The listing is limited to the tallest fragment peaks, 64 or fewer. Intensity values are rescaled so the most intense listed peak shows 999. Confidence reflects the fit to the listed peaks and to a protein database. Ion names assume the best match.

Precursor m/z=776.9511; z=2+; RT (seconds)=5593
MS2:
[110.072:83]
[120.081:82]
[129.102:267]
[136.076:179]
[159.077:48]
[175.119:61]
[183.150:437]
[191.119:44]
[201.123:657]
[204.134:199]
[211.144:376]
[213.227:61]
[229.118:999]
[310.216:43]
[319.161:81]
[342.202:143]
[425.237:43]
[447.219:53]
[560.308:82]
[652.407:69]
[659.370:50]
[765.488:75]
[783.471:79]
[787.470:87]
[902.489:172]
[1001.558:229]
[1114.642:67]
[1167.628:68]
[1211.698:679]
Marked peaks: 204.134 = y2; 319.161 = y3; 447.219 = y4; 560.308 = y5; 659.370 = y6; 787.470 = y7; 902.489 = y8; 1001.558 = y9; 1114.642 = y10; 1211.698 = y11; 229.118 = b2; 342.202 = b3; 129.102 = y1-H2O; 201.123 = a2; 183.150 = int. LP-CO; 211.144 = int. LP; 425.237 = int. PIVD
Shortlist:
- DLLPIVDKVIQDGK 0.99
Elemental formula: C70H121N17O22 | Precursor mass error: +0.3 ppm | Cleavages seen: 11 of 13 | Observed mass: 1551.888 Da | Residues the ladder does not order: D1-L2, G13-K14

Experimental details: The sample analysed here came from Microbacterium sp. The study examines the proteome of Microbacterium sp. HG3 exposed to 10 µM uranyl nitrate compared with unexposed control cultures. Samples were taken 30 min, 4 h and 24 h after exposure, and spectra were searched against a protein database derived from the strain's complete genome. The sample: strain: HG3. Enzymatic digestion was performed using trypsin. The data come from Q Exactive HF.